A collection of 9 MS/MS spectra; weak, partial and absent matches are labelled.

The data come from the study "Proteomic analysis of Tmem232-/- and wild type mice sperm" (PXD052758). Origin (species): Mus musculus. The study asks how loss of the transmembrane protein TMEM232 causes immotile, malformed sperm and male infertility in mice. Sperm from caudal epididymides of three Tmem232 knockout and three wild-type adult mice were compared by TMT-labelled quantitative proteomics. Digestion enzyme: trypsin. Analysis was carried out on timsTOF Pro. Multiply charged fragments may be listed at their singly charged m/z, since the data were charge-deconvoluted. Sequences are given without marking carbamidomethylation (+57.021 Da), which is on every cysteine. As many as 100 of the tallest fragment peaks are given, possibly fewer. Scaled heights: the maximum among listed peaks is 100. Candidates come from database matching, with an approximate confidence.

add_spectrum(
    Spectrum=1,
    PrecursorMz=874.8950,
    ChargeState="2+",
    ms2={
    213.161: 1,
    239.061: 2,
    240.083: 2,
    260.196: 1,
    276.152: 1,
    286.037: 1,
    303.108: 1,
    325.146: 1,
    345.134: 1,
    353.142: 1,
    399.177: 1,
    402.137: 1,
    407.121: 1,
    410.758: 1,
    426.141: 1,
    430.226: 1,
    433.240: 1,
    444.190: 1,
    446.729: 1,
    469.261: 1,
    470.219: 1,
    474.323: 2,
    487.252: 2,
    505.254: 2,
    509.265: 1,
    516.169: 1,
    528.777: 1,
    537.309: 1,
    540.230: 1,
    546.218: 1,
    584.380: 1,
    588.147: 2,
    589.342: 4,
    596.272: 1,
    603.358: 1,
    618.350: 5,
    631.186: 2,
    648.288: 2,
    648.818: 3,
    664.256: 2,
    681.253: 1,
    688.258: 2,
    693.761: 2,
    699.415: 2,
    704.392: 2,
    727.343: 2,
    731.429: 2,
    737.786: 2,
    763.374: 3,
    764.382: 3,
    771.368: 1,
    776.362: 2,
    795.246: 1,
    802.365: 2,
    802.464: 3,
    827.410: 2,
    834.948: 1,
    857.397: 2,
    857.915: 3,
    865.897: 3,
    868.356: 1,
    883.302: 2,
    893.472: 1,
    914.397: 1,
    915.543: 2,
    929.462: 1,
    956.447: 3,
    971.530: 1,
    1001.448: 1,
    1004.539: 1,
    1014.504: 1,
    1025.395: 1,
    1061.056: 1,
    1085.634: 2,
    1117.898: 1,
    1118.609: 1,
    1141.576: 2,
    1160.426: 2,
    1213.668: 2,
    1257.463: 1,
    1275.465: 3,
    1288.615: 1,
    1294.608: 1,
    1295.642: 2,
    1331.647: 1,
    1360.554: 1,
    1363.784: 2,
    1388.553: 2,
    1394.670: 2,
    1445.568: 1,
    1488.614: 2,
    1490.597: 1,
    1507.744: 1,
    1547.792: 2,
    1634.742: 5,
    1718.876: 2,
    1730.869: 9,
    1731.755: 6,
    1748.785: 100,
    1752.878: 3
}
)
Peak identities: -
Candidate: unknown

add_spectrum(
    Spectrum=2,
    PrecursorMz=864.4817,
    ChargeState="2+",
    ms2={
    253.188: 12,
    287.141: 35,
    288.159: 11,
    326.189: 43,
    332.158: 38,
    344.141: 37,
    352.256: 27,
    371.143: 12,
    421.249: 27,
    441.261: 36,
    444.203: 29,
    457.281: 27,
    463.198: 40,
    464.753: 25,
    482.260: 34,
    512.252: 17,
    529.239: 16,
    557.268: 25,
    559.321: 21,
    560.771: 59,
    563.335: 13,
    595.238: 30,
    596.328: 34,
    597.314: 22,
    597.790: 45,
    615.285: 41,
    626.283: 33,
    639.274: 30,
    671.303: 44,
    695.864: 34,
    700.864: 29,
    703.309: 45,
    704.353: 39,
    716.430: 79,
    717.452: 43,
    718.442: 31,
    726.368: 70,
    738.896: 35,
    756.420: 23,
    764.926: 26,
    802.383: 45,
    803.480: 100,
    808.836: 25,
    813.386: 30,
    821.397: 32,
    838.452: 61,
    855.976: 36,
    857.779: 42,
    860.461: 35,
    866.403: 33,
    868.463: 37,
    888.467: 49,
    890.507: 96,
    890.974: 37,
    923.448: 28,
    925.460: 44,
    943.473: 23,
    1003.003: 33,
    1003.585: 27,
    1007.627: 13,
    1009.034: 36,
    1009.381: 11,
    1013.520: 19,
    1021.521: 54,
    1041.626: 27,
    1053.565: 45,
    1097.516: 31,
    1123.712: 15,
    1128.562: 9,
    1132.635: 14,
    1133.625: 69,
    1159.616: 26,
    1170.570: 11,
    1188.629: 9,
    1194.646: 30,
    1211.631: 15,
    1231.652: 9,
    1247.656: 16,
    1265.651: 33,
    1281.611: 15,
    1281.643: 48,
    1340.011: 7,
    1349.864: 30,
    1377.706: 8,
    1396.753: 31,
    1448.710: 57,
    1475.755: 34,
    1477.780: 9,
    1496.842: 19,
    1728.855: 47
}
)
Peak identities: 421.249 y3, 716.430 y6, 803.480 y7, 890.507 y8, 1003.585 y9, 1132.635 y10, 1247.656 y11, 1475.755 y13, 253.188 b2, 352.256 b3, 596.328 b5, 838.452 b7, 855.976 parent-NH3++
Candidate: [Delta:H(2)C(2)]-ILVEDELSSPVVVFR
Probability: 85%
Alternatives: none
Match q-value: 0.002; Protein's organism: Mus musculus

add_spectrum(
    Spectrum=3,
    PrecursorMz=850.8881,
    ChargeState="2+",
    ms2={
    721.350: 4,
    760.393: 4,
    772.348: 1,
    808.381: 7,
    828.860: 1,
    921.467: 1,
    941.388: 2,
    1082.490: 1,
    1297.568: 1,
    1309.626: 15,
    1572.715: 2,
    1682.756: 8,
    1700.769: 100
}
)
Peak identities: 760.393 y8, 1309.626 y13, 941.388 b8, 1700.769 parent
Candidate: EFDPTITDGSLSGPSR with a sodium ion in place of a proton (+21.982 Da) (unlocalised)
Probability: 40%
Alternatives: none

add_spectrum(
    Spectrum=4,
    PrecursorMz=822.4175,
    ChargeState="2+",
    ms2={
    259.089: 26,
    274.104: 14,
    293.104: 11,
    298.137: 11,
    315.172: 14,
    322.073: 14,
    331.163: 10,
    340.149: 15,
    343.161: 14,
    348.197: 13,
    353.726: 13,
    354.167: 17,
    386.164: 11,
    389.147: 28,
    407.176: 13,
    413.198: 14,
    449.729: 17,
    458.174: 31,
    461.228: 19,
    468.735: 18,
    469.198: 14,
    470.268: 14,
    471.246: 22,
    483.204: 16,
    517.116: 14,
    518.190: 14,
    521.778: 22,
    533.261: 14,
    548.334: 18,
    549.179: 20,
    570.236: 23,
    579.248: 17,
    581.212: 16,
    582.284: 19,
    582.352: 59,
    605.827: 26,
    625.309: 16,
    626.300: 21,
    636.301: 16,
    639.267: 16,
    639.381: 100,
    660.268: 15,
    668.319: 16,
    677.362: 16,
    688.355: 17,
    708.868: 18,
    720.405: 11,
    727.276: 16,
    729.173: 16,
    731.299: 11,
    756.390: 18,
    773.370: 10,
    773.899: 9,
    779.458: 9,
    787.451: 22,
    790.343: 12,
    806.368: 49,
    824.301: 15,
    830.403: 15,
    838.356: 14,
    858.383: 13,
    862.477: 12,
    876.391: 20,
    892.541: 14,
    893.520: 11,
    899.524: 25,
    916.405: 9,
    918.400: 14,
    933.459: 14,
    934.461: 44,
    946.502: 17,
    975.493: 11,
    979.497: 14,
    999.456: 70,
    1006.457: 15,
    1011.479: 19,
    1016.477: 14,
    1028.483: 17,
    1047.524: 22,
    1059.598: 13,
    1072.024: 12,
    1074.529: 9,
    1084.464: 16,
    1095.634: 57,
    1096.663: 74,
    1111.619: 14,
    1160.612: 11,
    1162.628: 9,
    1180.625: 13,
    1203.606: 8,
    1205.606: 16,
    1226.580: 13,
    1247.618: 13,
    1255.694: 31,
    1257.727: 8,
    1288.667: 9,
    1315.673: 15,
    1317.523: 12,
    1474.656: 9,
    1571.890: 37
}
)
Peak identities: 582.352 y6, 639.381 y7, 899.524 y9, 548.334 y11++, 1255.694 y12, 389.147 b3, 549.179 b4, 858.383 b7, 727.276 b6-H2O
Candidate: VECCPVLFGPPLAGK
Probability: 70%
Alternatives: none

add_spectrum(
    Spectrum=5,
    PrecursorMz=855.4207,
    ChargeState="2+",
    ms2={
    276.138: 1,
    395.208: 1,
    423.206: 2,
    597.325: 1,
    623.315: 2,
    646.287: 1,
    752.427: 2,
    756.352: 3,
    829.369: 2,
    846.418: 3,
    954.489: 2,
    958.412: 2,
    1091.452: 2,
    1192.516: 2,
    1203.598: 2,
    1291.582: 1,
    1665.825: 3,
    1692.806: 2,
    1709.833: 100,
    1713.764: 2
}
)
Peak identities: 752.427 y6, 954.489 y8, 756.352 b7, 958.412 b9, 846.418 parent-H2O++, 1709.833 parent
Candidate: VAVVSYDSDTSYLIR, carrying a sodium ion in place of a proton (+21.982 Da) at an undetermined site
Probability: 40%
Alternatives: none

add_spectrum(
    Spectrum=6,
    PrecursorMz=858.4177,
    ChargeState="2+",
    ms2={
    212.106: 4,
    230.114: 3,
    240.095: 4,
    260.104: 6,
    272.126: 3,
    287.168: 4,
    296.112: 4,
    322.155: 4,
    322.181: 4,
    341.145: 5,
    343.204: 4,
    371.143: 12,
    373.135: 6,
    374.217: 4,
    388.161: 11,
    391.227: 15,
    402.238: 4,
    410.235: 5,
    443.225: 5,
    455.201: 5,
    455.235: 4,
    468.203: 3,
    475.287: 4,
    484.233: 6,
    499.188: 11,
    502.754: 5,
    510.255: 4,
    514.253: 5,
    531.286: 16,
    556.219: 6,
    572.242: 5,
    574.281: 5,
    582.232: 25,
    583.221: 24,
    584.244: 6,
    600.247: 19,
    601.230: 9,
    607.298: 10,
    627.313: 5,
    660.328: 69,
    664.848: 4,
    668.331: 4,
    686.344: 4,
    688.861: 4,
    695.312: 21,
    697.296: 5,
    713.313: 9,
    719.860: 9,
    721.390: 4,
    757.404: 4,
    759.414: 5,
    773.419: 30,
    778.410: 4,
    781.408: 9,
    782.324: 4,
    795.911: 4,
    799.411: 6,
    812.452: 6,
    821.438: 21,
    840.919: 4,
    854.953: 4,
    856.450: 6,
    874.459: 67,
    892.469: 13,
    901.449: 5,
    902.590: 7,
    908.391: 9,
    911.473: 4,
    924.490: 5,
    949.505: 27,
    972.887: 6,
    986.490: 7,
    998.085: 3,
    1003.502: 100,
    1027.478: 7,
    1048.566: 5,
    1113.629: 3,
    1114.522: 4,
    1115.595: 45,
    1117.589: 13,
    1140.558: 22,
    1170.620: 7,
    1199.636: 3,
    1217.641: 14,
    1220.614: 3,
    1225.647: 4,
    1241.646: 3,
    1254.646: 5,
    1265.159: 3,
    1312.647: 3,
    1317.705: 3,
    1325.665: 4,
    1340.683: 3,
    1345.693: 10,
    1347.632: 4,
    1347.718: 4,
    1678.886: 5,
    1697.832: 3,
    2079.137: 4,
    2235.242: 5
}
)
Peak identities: 402.238 y3, 531.286 y4, 660.328 y5, 773.419 y6, 874.459 y7, 1003.502 y8, 1217.641 y10, 1345.693 y11, 778.410 y13++, 260.104 b2, 371.143 b3, 499.188 b4, 600.247 b5, 514.253 y4-NH3, 856.450 y7-H2O, 986.490 y8-NH3, 1199.636 y10-H2O, 664.848 y11-NH3++, 719.860 y12-H2O++, 582.232 b5-H2O, 583.221 b5-NH3, 695.312 b6-H2O, 230.114 int(QT), 240.095 int(Q[Ammonia-loss]Q), 341.145 int(Q[Ammonia-loss]QT), 373.135 int(EEN)
Candidate: CVQ[Ammonia-loss]QTIETIEENIR
Probability: 60%
Alternatives: CVQQ[Ammonia-loss]TIETIEENIR (15%)
Positional isomers that this scan does not fully resolve.

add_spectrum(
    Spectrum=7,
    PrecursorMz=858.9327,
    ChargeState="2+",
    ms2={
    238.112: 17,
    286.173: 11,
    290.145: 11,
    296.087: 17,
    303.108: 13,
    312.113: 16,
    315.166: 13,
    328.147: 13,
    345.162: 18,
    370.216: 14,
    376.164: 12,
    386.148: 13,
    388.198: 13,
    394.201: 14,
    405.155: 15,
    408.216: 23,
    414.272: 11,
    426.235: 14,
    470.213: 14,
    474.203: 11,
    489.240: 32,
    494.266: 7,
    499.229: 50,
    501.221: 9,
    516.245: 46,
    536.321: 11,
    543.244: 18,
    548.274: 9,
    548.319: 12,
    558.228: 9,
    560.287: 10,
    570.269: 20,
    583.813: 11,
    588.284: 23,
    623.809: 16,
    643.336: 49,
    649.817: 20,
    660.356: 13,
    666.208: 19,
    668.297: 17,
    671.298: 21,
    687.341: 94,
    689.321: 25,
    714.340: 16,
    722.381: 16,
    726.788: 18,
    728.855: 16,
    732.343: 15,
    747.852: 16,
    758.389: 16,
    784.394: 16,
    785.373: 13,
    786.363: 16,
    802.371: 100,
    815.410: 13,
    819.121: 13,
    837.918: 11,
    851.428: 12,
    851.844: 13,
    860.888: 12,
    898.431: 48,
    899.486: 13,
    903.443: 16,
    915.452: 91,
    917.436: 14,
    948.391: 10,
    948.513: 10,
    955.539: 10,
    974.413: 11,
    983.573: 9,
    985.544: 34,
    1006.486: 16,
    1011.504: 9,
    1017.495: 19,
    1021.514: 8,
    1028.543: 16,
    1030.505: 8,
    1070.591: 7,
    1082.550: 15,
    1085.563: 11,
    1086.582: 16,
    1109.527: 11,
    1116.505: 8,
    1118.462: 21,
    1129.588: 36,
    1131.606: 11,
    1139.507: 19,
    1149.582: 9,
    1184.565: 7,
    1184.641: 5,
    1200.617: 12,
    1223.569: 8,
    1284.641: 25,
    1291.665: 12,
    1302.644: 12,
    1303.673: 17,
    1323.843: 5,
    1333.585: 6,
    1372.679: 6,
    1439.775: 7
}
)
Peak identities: 290.145 y2, 516.245 y4, 687.341 y5, 802.371 y6, 915.452 y7, 1028.543 y8, 1129.588 y9, 1200.617 y10, 1372.679 y12, 722.381 y13++, 345.162 b3, 588.284 b6, 689.321 b7, 1030.505 b10, 898.431 y7-NH3, 1011.504 y8-NH3, 1284.641 y11-NH3, 499.229 b5-H2O, 570.269 b6-H2O, 784.394 b8-H2O, 560.287 a6, 315.166 int(AATA)
Candidate: LCAATATILDK[Carbamyl]PEDR
Probability: 90%
Alternatives: none
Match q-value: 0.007; Protein's organism: Mus musculus

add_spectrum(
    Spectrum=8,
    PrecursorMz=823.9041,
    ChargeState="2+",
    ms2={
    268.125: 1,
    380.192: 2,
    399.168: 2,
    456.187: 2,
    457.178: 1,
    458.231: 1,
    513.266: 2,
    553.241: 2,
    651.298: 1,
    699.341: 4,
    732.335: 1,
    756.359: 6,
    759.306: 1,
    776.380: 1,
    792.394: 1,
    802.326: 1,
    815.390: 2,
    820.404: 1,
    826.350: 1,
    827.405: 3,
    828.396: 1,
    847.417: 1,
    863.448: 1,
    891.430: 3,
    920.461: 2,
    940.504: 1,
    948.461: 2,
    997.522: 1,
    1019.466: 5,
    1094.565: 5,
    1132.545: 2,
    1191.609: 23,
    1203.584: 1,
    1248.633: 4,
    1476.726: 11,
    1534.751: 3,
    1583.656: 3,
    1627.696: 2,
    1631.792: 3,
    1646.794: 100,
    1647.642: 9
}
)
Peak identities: 699.341 y7, 756.359 y8, 827.405 y9, 997.522 y11, 1094.565 y12, 1191.609 y13, 1248.633 y14, 1476.726 y16, 268.125 b3, 399.168 b4, 456.187 b5, 553.241 b6, 820.404 b9, 891.430 b10, 948.461 b11, 863.448 a10, 920.461 a11, 815.390 parent-NH3++, 1646.794 parent
Candidate: P[Oxidation]GPMGPPGLAGPPGESGR
Probability: 95%
Alternatives: none
Protein's organism: Mus musculus

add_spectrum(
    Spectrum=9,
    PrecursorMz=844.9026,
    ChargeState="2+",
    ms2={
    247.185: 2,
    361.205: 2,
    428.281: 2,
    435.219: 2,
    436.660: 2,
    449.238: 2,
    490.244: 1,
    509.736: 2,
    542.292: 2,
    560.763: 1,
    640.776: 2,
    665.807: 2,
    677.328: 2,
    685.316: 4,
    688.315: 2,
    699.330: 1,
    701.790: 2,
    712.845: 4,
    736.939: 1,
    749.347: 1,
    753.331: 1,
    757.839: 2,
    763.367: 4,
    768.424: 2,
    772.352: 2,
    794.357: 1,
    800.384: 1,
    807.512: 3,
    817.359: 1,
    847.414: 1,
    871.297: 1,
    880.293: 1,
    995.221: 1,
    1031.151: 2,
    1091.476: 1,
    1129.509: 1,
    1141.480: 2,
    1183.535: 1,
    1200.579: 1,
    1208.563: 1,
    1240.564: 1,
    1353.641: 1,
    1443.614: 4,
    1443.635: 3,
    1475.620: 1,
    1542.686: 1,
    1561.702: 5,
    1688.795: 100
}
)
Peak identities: 361.205 y3, 490.244 y4, 1141.480 y9, 1240.564 y10, 1353.641 y11, 677.328 y11++, 712.845 y12++, 763.367 y13++, 449.238 b4, 685.316 b6, 1443.635 b12, 1542.686 b13, 1688.795 parent
Candidate: YTALVDQEEKEDVK with a sodium ion in place of a proton (+21.982 Da) (unlocalised)
Probability: 40%
Alternatives: none